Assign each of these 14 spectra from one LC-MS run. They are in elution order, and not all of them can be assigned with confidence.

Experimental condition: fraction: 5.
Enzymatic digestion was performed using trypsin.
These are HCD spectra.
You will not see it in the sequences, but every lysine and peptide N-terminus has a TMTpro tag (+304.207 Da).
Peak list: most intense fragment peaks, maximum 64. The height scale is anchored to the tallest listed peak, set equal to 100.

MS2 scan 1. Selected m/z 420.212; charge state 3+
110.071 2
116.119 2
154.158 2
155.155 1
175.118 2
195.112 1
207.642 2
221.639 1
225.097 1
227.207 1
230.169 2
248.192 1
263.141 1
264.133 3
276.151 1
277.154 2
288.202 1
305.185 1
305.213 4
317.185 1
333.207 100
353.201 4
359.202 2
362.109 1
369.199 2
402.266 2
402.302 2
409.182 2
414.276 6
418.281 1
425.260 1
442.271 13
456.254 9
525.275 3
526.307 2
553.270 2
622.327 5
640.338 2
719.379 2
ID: HPPS(ph)PPSR (0.99)
Elemental formula: C46[13C]7H85N14[15N]2O17P
Fragment ions: 110.071 (imm. H) | 175.118 (y(1)) | 221.639 (b(1)++) | 263.141 (y(5)-H3PO4++) | 305.213 (cleaved tag) | 353.201 (b(4)-H3PO4++) | 359.202 (y(3)) | 362.109 (PPS(ph) internal) | 409.182 (y(7)++) | 414.276 (a(1)) | 442.271 (b(1)) | 456.254 (y(4)) | 525.275 (y(5)-H3PO4) | 622.327 (y(6)-H3PO4) | 719.379 (y(7)-H3PO4)

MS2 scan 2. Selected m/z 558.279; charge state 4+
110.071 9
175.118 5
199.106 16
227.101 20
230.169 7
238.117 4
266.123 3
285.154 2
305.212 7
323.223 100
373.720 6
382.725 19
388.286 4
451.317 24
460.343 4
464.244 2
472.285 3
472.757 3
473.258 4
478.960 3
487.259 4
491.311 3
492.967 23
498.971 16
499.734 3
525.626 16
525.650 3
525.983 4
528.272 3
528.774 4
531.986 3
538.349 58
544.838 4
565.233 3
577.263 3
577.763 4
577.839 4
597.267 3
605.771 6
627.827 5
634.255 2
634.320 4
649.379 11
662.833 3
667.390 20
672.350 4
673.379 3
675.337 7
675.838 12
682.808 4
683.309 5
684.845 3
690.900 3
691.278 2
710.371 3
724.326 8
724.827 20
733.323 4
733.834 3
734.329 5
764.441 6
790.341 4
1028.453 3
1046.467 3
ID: VSSET(ph)HQGPGTPESK with an M+1 precursor (0.60); alternatively VSS(ph)ETHQGPGTPESK with an M+1 precursor (0.35)
Fragment ions under the best match: 110.071 (imm. H) | 305.212 (cleaved tag) | 373.720 (y(4)-H2O++) | 382.725 (y(4)++) | 451.317 (y(1)) | 464.244 (b(6)-H3PO4++) | 491.311 (b(2)) | 528.272 (b(7)-H3PO4++) | 528.774 (b(7)-H3PO4++ 13C) | 538.349 (y(2)) | 577.263 (b(7)++) | 577.763 (b(7)++ 13C) | 605.771 (b(8)++) | 649.379 (y(3)-H2O) | 662.833 (y(10)-NH3++) | 667.390 (y(3)) | 682.808 (b(10)++) | 683.309 (b(10)++ 13C) | 724.326 (b(11)-H2O++) | 724.827 (b(11)-H2O++ 13C) | 764.441 (y(4))

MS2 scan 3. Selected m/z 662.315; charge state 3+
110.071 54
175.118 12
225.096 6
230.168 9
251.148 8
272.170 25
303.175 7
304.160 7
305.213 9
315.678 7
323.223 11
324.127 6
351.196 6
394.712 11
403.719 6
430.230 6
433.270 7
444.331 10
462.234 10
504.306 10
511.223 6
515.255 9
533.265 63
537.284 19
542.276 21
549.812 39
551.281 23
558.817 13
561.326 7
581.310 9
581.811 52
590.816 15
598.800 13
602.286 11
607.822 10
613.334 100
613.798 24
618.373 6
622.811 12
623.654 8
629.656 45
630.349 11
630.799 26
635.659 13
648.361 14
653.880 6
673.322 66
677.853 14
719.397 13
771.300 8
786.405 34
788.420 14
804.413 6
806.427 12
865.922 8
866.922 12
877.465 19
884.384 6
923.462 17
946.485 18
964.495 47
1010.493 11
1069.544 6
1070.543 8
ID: QAGSASASHLAS(ph)PSSSR (0.99)
Elemental formula: C71[13C]7H131N24[15N]2O32P
Fragment ions: 110.071 (imm. H) | 175.118 (y(1)) | 225.096 (SH internal) | 251.148 (HL internal) | 305.213 (cleaved tag) | 433.270 (b(1)) | 462.234 (y(9)-H3PO4++) | 504.306 (b(2)) | 511.223 (y(9)++) | 515.255 (y(5)-H2O) | 533.265 (y(5)) | 542.276 (b(9)-H2O++) | 551.281 (b(9)++) | 561.326 (b(3)) | 602.286 (y(6)-H3PO4) | 607.822 (b(10)++) | 629.656 (precursor-H3PO4+++) | 630.349 (b(4)-H2O) | 648.361 (b(4)) | 673.322 (y(7)-H3PO4) | 677.853 (b(12)-H3PO4++) | 719.397 (b(5)) | 771.300 (y(7)) | 786.405 (y(8)-H3PO4) | 788.420 (b(6)-H2O) | 806.427 (b(6)) | 877.465 (b(7)) | 884.384 (y(8)) | 923.462 (y(9)-H3PO4) | 946.485 (b(8)-H2O) | 964.495 (b(8)) | 1010.493 (y(10)-H3PO4)

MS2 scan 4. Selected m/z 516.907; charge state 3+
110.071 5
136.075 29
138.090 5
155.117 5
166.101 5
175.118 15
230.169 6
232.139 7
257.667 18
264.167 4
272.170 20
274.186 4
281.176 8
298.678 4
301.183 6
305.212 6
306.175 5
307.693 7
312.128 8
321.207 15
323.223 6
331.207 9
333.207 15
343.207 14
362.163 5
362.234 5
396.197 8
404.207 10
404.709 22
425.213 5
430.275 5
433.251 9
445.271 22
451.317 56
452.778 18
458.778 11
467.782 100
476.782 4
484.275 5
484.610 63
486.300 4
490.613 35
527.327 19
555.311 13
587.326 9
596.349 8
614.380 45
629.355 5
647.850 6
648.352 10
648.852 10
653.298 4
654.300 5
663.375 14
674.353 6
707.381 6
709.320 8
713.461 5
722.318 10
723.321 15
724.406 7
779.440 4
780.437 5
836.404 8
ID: GT(ph)PSQS(ph)PVVGR (0.85)
Elemental formula: C53[13C]7H104N16[15N]2O25P2
Fragment ions: 175.118 (y(1)) | 232.139 (y(2)) | 264.167 (y(5)++) | 298.678 (y(6)-H3PO4++) | 305.212 (cleaved tag) | 331.207 (y(3)) | 362.234 (b(1)) | 430.275 (y(4)) | 445.271 (b(2)-H3PO4) | 527.327 (y(5)) | 596.349 (y(6)-H3PO4) | 629.355 (b(4)-H3PO4) | 709.320 (b(4)-H2O) | 724.406 (y(7)-H3PO4)

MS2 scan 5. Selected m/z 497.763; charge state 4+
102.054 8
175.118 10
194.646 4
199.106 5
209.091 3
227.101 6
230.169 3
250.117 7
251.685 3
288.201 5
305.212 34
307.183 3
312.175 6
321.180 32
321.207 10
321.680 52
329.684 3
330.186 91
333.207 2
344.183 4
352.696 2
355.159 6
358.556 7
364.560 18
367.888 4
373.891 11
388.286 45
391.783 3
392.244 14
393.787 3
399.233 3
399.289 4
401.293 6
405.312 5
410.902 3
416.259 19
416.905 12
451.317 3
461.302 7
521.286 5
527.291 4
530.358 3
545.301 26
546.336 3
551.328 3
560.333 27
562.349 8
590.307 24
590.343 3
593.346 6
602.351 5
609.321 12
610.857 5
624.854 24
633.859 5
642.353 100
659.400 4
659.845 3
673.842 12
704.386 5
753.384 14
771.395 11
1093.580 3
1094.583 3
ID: SES(ph)PKEPEQLR (0.99)
Elemental formula: C70[13C]14H141N18[15N]4O30P
Fragment ions: 102.054 (imm. E) | 175.118 (y(1)) | 199.106 (EP-CO internal) | 209.091 (EP-H2O internal) | 227.101 (EP internal) | 288.201 (y(2)) | 305.212 (cleaved tag) | 321.680 (y(5)++) | 355.159 (PEQ internal) | 392.244 (b(1)) | 399.233 (y(3)-NH3) | 416.259 (y(3)) | 521.286 (b(2)) | 527.291 (y(4)-H2O) | 530.358 (PK internal) | 545.301 (y(4)) | 560.333 (b(5)-H3PO4++) | 562.349 (KE internal) | 590.307 (b(3)-H3PO4) | 593.346 (y(7)-H2O++) | 602.351 (y(7)++) | 609.321 (b(5)++) | 624.854 (b(6)-H3PO4++) | 642.353 (y(5)) | 659.400 (PKE internal) | 673.842 (b(6)++) | 753.384 (y(6)-H2O) | 771.395 (y(6))

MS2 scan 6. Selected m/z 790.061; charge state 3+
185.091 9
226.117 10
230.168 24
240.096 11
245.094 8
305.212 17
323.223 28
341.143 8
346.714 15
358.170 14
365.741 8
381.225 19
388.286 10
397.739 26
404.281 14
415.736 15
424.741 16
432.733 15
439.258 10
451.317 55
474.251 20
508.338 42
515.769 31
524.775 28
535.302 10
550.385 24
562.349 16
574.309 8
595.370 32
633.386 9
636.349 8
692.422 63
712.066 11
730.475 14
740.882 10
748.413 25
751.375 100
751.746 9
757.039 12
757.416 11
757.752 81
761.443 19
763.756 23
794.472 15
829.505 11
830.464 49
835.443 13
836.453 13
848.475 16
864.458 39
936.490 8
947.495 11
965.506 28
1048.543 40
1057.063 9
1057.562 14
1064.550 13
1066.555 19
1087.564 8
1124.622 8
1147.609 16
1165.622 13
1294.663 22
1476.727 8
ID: VSAADSTQVDGGT(ph)PM(ox)VK with an M+1 precursor (0.99)
Elemental formula: C84[13C]14H166N21[15N]4O37PS
Fragment ions: 305.212 (cleaved tag) | 365.741 (y(4)-CH4SO++) | 397.739 (y(4)++) | 404.281 (b(1)) | 439.258 (y(5)-H3PO4++) | 451.317 (y(1)) | 550.385 (y(2)) | 562.349 (b(3)) | 633.386 (b(4)) | 730.475 (y(4)-CH4SO) | 748.413 (b(5)) | 794.472 (y(4)) | 835.443 (b(6)) | 836.453 (b(6) 13C) | 936.490 (b(7)) | 1064.550 (b(8))
Likely interfering peptide: TETDITTVEQS(ph)SPSGK, 3+, precursor 790.06. Ions: 508.338 (y(2)) | 535.302 (b(2)) | 595.370 (y(3)) | 636.349 (b(3)) | 692.422 (y(4)) | 751.375 (b(4)) | 864.458 (b(5)) | 965.506 (b(6)) | 1066.555 (b(7)) | 1165.622 (b(8)) | 1294.663 (b(9))

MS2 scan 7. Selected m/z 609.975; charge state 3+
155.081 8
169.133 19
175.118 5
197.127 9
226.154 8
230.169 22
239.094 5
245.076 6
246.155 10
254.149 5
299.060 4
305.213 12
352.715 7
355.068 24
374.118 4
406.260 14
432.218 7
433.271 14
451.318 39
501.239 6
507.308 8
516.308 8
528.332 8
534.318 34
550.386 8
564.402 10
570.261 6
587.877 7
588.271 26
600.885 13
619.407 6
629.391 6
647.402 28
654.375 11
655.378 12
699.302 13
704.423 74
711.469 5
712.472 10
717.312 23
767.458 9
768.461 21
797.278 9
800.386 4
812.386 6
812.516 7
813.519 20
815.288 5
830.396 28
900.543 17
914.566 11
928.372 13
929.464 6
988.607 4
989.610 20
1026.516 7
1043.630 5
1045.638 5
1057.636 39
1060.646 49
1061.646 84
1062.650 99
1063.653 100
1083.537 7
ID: QTLGPVLESS(ph)GEAR (0.90); alternatively QTLGPVLES(ph)SGEAR (0.05)
Elemental formula: C68[13C]7H128N19[15N]2O29P
Fragment ions under the best match: 175.118 (y(1)) | 246.155 (y(2)) | 254.149 (GPV internal) | 305.213 (cleaved tag) | 432.218 (y(4)) | 433.271 (b(1)) | 501.239 (y(5)-H3PO4) | 516.308 (b(2)-H2O) | 534.318 (b(2)) | 588.271 (y(6)-H3PO4) | 619.407 (a(3)) | 629.391 (b(3)-H2O) | 647.402 (b(3)) | 704.423 (b(4)) | 717.312 (y(7)-H3PO4) | 797.278 (y(7)-H2O) | 815.288 (y(7)) | 830.396 (y(8)-H3PO4) | 900.543 (b(6)) | 928.372 (y(8)) | 929.464 (y(9)-H3PO4) | 1026.516 (y(10)-H3PO4) | 1083.537 (y(11)-H3PO4)

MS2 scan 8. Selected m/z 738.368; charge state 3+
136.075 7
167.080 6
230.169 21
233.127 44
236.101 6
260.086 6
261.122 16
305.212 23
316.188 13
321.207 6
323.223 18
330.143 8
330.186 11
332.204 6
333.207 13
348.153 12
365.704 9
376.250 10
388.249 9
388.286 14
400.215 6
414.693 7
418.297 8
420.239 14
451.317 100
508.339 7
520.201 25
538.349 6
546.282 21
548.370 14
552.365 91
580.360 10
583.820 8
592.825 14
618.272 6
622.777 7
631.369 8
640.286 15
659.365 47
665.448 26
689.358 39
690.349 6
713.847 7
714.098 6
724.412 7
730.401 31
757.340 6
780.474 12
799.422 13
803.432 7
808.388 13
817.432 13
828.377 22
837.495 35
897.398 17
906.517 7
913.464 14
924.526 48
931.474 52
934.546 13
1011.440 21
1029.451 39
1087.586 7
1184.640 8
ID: DGS(ph)LASNPYSGDLTK (0.98)
Elemental formula: C80[13C]14H152N19[15N]4O35P
Fragment ions: 136.075 (imm. Y) | 233.127 (PY-CO internal) | 260.086 (SGD internal) | 261.122 (PY internal) | 305.212 (cleaved tag) | 330.143 (PYS-H2O internal) | 348.153 (PYS internal) | 420.239 (b(1)) | 451.317 (y(1)) | 520.201 (PYSGD internal) | 546.282 (b(3)-H3PO4) | 552.365 (y(2)) | 583.820 (y(8)-H2O++) | 592.825 (y(8)++) | 659.365 (b(4)-H3PO4) | 665.448 (y(3)) | 730.401 (b(5)-H3PO4) | 757.340 (b(4)) | 780.474 (y(4)) | 817.432 (b(6)-H3PO4) | 828.377 (b(5)) | 837.495 (y(5)) | 897.398 (b(6)-H2O) | 906.517 (y(6)-H2O) | 924.526 (y(6)) | 931.474 (b(7)-H3PO4) | 1011.440 (b(7)-H2O) | 1029.451 (b(7)) | 1087.586 (y(7)) | 1184.640 (y(8))

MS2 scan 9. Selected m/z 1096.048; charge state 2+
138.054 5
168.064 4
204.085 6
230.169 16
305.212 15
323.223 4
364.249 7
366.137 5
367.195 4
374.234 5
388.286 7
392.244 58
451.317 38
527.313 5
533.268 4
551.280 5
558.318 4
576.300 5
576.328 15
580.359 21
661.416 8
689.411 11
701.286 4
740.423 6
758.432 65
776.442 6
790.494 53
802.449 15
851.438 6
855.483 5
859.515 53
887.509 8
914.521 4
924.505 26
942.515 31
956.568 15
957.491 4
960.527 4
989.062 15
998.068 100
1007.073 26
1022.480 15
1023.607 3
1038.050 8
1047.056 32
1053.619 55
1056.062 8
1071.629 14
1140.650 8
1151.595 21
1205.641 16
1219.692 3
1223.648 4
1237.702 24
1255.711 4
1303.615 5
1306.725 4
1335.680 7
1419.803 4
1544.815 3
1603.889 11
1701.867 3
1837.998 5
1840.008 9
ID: SPSLS(ph)PSPPS(ph)PIEK (0.70); alternatively SPSLS(ph)PSPPS(ph)PLEK (0.25)
Fragment ions under the best match: 305.212 (cleaved tag) | 364.249 (a(1)) | 392.244 (b(1)) | 451.317 (y(1)) | 527.313 (y(7)-H3PO4++) | 558.318 (b(3)-H2O) | 576.300 (y(7)++) | 576.328 (b(3)) | 580.359 (y(2)) | 661.416 (a(4)) | 689.411 (b(4)) | 701.286 (PPS(ph)PIE internal) | 758.432 (b(5)-H3PO4) | 790.494 (y(4)) | 851.438 (y(13)-H3PO4++) | 855.483 (b(6)-H3PO4) | 859.515 (y(5)-H3PO4) | 942.515 (b(7)-H3PO4) | 956.568 (y(6)-H3PO4) | 957.491 (y(5)) | 1022.480 (b(7)-H2O) | 1047.056 (precursor-H3PO4++) | 1053.619 (y(7)-H3PO4) | 1140.650 (y(8)-H3PO4) | 1151.595 (y(7)) | 1237.702 (y(9)-H3PO4) | 1303.615 (b(10)-H3PO4) | 1335.680 (y(9)) | 1701.867 (y(13)-H3PO4)

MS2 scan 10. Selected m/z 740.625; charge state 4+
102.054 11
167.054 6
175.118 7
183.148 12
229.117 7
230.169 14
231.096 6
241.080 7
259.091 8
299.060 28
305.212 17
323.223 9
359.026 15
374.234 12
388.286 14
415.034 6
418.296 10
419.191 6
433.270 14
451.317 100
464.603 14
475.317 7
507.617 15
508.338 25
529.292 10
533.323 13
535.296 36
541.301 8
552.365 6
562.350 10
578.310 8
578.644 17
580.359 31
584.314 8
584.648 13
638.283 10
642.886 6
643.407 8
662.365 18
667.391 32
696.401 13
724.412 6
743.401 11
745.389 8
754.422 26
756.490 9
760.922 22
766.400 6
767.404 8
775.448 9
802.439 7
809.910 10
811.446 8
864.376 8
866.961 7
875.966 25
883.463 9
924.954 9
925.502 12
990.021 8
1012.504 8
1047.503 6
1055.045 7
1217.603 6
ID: IDEIS(ph)DKETEVEESSEK (0.95)
Elemental formula: C104[13C]21H207N22[15N]6O50P
Fragment ions: 102.054 (imm. E) | 229.117 (EV internal) | 231.096 (ET internal) | 241.080 (EE-H2O internal) | 259.091 (EE internal) | 305.212 (cleaved tag) | 418.296 (b(1)) | 451.317 (y(1)) | 533.323 (b(2)) | 562.350 (y(2)-H2O) | 580.359 (y(2)) | 662.365 (b(3)) | 667.391 (y(3)) | 696.401 (b(7)-H3PO4++) | 745.389 (b(7)++) | 754.422 (y(4)) | 760.922 (b(8)-H3PO4++) | 775.448 (b(4)) | 809.910 (b(8)++) | 811.446 (b(9)-H3PO4++) | 875.966 (b(10)-H3PO4++) | 883.463 (y(5)) | 924.954 (b(10)++) | 925.502 (b(11)-H3PO4++) | 990.021 (b(12)-H3PO4++) | 1012.504 (y(6))

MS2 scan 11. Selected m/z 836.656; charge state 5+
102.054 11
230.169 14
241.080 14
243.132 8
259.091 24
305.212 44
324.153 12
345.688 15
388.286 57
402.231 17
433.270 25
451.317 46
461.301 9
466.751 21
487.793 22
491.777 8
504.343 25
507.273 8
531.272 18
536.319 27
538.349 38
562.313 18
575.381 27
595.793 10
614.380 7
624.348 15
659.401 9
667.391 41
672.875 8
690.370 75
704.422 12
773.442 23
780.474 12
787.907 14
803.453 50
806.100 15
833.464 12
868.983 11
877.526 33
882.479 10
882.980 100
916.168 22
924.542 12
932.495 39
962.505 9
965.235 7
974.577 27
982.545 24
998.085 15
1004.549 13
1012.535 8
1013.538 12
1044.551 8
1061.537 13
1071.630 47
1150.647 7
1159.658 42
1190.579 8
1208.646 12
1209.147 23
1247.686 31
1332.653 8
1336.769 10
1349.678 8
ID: QQQLEEEAAKPPEPEKPVS(ph)PPPIESK (0.85)
Elemental formula: C159[13C]28H305N36[15N]8O59P
Fragment ions: 102.054 (imm. E) | 305.212 (cleaved tag) | 324.153 (PPE internal) | 433.270 (b(1)) | 451.317 (y(1)) | 487.793 (y(6)++) | 536.319 (y(7)++) | 538.349 (y(2)) | 575.381 (AAK internal) | 659.401 (PEK internal) | 667.391 (y(3)) | 704.422 (EAAK internal) | 780.474 (y(4)) | 806.100 (y(16)+++) | 877.526 (y(5)) | 882.479 (b(10)++) | 974.577 (y(6)) | 982.545 (PPEPEK internal) | 998.085 (y(13)-H3PO4++) | 1071.630 (y(7)) | 1159.658 (y(16)-H3PO4++) | 1208.646 (y(16)++) | 1209.147 (y(16)++ 13C) | 1336.769 (y(10)-H3PO4)

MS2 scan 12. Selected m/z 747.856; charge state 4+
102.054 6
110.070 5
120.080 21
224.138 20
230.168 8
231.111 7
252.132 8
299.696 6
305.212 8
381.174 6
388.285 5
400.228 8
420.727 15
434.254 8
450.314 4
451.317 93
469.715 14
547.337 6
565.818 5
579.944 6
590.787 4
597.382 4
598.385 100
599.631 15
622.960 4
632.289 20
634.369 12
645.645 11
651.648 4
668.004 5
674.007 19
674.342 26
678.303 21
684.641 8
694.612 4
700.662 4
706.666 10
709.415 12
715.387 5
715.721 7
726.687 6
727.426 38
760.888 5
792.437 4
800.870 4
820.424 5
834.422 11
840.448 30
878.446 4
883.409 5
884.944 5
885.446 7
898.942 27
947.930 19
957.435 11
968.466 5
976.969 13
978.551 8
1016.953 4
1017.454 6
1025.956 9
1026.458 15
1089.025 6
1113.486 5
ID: ELSHS(ph)PPRENSFESS(ph)LEFK (0.50); alternatively ELSHS(ph)PPRENSFES(ph)SLEFK (0.45)
Fragment ions under the best match: 102.054 (imm. E) | 110.070 (imm. H) | 120.080 (imm. F) | 299.696 (y(2)++) | 305.212 (cleaved tag) | 420.727 (b(5)-H3PO4++) | 434.254 (b(1)) | 451.317 (y(1)) | 469.715 (b(5)++) | 547.337 (b(2)) | 598.385 (y(2)) | 632.289 (b(13)+++) | 634.369 (b(3)) | 709.415 (y(3)-H2O) | 727.426 (y(3)) | 760.888 (b(11)-H3PO4++) | 800.870 (b(11)-H2O++) | 834.422 (b(12)-H3PO4++) | 840.448 (b(5)-H3PO4) | 883.409 (b(12)++) | 898.942 (b(13)-H3PO4++) | 947.930 (b(13)++) | 1025.956 (b(15)-H3PO4++) | 1026.458 (b(15)-H3PO4++ 13C)

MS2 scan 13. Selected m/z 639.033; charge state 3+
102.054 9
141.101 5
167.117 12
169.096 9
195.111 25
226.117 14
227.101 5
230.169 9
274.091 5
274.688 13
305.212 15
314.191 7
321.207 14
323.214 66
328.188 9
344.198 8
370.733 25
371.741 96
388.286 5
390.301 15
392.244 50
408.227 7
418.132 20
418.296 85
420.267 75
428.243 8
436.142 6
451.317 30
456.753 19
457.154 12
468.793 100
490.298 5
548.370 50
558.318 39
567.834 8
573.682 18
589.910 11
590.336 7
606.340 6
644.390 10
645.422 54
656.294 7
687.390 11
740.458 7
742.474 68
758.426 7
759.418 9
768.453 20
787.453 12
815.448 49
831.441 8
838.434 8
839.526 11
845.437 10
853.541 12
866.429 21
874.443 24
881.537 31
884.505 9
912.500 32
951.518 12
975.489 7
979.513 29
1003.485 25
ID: SPS(ph)PLLPPPPPK (0.98)
Elemental formula: C75[13C]14H146N15[15N]4O24P
Fragment ions: 167.117 (PP-CO internal) | 195.111 (PP internal) | 274.688 (y(2)++) | 305.212 (cleaved tag) | 323.214 (y(3)++) | 371.741 (y(4)++) | 392.244 (b(1)) | 420.267 (y(5)++) | 451.317 (y(1)) | 468.793 (y(6)++) | 548.370 (y(2)) | 558.318 (b(3)-H3PO4) | 645.422 (y(3)) | 656.294 (b(3)) | 742.474 (y(4)) | 768.453 (b(5)-H3PO4) | 838.434 (a(5)) | 839.526 (y(5)) | 866.429 (b(5)) | 881.537 (b(6)-H3PO4) | 951.518 (a(6)) | 979.513 (b(6))

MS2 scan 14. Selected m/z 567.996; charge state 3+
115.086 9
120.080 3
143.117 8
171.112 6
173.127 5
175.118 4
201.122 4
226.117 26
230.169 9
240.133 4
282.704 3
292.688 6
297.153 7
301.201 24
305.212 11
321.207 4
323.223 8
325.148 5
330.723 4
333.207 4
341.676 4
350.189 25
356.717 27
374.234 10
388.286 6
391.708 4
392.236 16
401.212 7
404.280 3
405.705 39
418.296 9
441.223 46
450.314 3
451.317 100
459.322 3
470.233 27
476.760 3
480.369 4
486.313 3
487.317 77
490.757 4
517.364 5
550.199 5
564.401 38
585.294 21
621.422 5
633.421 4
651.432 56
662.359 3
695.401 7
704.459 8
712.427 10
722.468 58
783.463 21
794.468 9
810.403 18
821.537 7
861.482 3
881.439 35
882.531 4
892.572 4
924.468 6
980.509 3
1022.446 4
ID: S(ph)IPQAVASLK (0.98)
Elemental formula: C61[13C]14H131N14[15N]4O23P
Fragment ions: 143.117 (AV-CO internal) | 171.112 (AV internal) | 173.127 (SL-CO internal) | 201.122 (SL internal) | 226.117 (PQ internal) | 282.704 (y(2)++) | 297.153 (PQA internal) | 305.212 (cleaved tag) | 451.317 (y(1)) | 487.317 (b(2)-H3PO4) | 564.401 (y(2)) | 585.294 (b(2)) | 633.421 (y(3)-H2O) | 651.432 (y(3)) | 704.459 (y(4)-H2O) | 712.427 (b(4)-H3PO4) | 722.468 (y(4)) | 783.463 (b(5)-H3PO4) | 810.403 (b(4)) | 821.537 (y(5)) | 881.439 (b(5)) | 882.531 (b(6)-H3PO4) | 892.572 (y(6)) | 980.509 (b(6))